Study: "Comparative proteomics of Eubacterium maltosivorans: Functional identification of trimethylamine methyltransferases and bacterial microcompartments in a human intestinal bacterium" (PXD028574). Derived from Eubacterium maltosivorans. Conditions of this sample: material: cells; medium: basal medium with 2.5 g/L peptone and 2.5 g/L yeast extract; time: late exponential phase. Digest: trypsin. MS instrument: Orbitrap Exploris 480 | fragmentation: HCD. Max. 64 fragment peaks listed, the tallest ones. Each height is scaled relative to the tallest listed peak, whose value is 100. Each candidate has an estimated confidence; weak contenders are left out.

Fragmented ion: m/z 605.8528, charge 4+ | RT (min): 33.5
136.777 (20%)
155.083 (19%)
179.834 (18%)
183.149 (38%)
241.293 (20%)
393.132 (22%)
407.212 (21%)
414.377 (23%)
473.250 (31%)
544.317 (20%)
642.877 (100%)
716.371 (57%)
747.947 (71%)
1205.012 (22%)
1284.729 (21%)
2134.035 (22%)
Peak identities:
1284.729  y11
642.877  y11 2+
747.947  y13 2+ +PL
473.250  b5
716.371  b8 +VSG
407.212  b9 2+ +P
Interpretation: RTGASVSGPIPLPTDKEVITILR
Conf.: tentative, 60%